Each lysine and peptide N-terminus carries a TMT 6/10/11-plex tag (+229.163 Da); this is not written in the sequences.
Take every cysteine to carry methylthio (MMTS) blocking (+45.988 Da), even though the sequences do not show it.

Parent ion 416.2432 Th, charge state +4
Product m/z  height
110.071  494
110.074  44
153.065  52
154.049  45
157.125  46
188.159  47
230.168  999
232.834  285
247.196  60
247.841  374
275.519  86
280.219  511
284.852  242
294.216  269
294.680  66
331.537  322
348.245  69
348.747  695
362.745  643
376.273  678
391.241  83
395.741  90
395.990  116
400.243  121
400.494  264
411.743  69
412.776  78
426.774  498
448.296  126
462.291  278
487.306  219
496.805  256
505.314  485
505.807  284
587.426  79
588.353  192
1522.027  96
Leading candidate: KHQASM(+15.99)EK (confidence 0.99)
Modified residues: oxidation on M6 | Mass error: -6.1 ppm | Matched intensity: 62% | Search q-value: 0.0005 | From protein: Serine/threonine-protein kinase TAO1 (Taok1, O88664) | Observed mass: 1660.944 Da | Order not shown by the fragments: none
Annotated peaks:
- imm H, 110.071
- cleaved tag, 230.168
- b3^3+, 284.852
- b1^2+, 294.216
- b2^2+, 362.745
- y1, 376.273
- parent-CH4SO^4+, 400.243
- parent-H2O^4+, 411.743
- b3^2+, 426.774
- b4^2+, 462.291
- y2-H2O, 487.306
- b5-H2O^2+, 496.805
- y2, 505.314
- b5^2+, 505.807
- b1, 587.426
- y3-CH4SO, 588.353

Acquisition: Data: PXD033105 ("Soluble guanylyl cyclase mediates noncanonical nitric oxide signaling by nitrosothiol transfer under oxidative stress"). The study's record names Mus musculus and Rattus norvegicus. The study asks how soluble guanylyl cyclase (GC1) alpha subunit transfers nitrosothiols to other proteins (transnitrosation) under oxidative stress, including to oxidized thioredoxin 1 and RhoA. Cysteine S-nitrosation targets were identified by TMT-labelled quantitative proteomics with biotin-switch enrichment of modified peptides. The sample was digested using trypsin. Instrument used: Q Exactive HF.